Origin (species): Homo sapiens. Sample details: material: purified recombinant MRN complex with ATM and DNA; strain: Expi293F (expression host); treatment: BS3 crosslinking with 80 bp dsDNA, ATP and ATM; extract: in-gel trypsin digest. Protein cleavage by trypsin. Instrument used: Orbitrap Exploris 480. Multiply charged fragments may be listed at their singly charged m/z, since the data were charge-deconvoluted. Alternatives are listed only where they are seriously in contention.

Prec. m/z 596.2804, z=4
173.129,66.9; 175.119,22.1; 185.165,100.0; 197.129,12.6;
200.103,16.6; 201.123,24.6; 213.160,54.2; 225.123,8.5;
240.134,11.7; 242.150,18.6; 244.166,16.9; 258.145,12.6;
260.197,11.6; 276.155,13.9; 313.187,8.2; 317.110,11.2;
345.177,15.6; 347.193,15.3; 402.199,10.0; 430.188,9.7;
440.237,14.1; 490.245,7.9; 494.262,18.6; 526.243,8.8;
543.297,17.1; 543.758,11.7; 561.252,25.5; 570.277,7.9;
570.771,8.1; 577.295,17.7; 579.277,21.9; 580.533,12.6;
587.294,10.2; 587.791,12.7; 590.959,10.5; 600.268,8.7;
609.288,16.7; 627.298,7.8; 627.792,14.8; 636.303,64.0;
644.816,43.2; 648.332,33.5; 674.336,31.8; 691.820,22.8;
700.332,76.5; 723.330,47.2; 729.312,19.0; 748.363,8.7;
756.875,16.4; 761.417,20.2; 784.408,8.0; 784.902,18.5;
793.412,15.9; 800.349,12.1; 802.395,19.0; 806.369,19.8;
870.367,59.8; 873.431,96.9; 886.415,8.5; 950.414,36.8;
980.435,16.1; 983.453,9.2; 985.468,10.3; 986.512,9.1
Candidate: ERQEGEAK[Carbamidomethyl]TANQLM[Oxidation]NDFAEK 0.90
Modified residues: carbamidomethylation on K8 and oxidation on M14; Formula: C97H156N30O38S; Calculated monoisotopic mass: 2381.0918 Da; Precursor error: +0.3 ppm; Explained intensity: 36%; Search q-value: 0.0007; From protein: DNA repair protein RAD50 (RAD50, Q92878); Protein positions: 402-421; Organism: Homo sapiens; Order not shown by the fragments: E1-G5, E19-K20
Identified fragments: 276.155 [y2], 347.193 [y3], 494.262 [y4], 609.288 [y5], 723.330 [y6], 870.367 [y7], 983.453 [y8], 600.268 [b5], 729.312 [b6], 800.349 [b7], 985.468 [b8], 543.758 [b9^2+], 579.277 [b10^2+], 636.303 [b11^2+], 700.332 [b12^2+], 756.875 [b13^2+], 258.145 [y2-H2O], 806.369 [y7-CH4SO], 570.277 [b10-H2O^2+], 570.771 [b10-NH3^2+], 627.298 [b11-H2O^2+], 627.792 [b11-NH3^2+], 691.820 [b12-NH3^2+], 748.363 [b13-NH3^2+]